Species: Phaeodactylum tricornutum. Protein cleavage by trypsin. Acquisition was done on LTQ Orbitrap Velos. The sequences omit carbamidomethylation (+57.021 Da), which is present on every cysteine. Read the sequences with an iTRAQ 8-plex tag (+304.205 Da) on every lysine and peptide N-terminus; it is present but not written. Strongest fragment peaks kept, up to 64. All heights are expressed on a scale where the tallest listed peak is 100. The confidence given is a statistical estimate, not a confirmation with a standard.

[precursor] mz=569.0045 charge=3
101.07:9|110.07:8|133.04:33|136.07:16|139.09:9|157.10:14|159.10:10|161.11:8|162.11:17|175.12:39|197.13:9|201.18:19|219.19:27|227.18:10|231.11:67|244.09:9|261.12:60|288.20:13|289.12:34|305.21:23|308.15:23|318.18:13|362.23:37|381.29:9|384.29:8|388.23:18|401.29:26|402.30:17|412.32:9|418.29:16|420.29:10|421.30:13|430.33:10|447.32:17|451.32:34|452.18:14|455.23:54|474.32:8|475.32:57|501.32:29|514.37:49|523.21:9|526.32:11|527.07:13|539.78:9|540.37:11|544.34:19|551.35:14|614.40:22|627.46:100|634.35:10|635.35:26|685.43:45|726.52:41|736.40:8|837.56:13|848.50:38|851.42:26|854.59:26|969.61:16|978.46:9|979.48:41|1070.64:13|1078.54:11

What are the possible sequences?
1. GLCTDQVLLLLR 99%

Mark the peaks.
101.07: imm Q
133.04: imm C(cam)
175.12: y1
288.20: y2
305.21: cleaved tag
362.23: b1
401.29: y3
447.32: a2
475.32: b2
514.37: y4
627.46: y5
635.35: b3
726.52: y6
736.40: b4
837.56: y7-NH3
851.42: b5
854.59: y7
969.61: y8
979.48: b6
1070.64: y9
1078.54: b7